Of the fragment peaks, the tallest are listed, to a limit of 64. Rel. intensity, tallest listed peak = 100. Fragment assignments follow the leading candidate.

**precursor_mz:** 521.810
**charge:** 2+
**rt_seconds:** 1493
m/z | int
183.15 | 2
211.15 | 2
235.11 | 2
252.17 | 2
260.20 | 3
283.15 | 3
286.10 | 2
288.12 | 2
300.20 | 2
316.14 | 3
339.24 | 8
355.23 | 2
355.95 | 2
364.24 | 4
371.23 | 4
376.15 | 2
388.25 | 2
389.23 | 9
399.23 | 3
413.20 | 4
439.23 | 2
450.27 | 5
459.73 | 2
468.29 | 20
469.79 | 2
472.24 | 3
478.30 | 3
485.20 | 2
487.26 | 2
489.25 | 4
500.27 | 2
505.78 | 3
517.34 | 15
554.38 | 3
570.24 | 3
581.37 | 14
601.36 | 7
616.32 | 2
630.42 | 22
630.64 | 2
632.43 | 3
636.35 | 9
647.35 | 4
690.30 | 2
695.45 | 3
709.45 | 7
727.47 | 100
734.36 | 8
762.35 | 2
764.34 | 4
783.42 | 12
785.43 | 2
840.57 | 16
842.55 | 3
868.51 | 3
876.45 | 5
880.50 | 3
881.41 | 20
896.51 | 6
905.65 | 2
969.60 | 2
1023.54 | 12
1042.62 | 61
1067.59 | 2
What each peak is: y2 = 260.20 | y3 = 389.23 | y4 = 517.34 | y5 = 630.42 | y6 = 727.47 | y6++ = 364.24 | y7 = 840.57 | y8++ = 478.30 | b4 = 413.20 | b7 = 783.42 | b8 = 896.51 | y3-H2O = 371.23 | y6-H2O = 709.45 | y6-H2O++ = 355.23 | precursor = 1042.62 | internal PIK = 339.24 | internal PIKE = 468.29 | internal PIKEI = 581.37
Best match: SDLPIKEIK [confident, 99%]
Formula: C47H83N11O15; Calculated monoisotopic mass: 1041.6070 Da; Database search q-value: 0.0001; Neutral mass: 1041.605 Da; Order not shown by the fragments: none

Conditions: The sample analysed here came from Flavobacterium johnsoniae. Proteins were subjected to digestion with trypsin. Analysis was carried out on timsTOF Pro.